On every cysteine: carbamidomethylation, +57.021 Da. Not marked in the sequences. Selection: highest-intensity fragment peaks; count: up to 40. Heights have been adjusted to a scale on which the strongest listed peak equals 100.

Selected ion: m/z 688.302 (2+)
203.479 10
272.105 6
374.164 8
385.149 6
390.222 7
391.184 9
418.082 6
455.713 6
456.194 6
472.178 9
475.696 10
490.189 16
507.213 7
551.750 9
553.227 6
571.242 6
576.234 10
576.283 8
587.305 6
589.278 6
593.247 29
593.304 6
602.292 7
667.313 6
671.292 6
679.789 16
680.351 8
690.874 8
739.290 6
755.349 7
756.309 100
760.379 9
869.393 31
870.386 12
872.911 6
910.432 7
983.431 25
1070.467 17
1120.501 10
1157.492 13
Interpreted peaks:
391.18: y3
593.25: y5
756.31: y6
869.39: y7
983.43: y8
1070.47: y9
1157.49: y10
507.21: b5
870.39: b8
374.16: y3-NH3
739.29: y6-NH3
490.19: b5-NH3
602.29: b6-H2O
679.79: prec-NH3++
First choice: FASSNIYSDSER, probability 99%
Modified residues: none | Chemical formula: C58H86N16O23 | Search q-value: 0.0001 | Residues whose order the peaks leave open: F1-A2, S10-R12

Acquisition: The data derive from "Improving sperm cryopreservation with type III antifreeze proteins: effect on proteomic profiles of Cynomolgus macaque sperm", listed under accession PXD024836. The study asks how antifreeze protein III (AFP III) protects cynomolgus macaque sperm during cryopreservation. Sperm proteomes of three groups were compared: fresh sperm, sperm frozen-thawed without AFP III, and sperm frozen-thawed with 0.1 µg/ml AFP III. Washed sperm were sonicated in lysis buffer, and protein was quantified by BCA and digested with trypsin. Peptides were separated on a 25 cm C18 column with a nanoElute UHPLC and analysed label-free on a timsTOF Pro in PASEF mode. Recorded for this sample: organism: Macaca fascicularis; material: sperm. Cleaved with trypsin. Spectrometer: timsTOF Pro.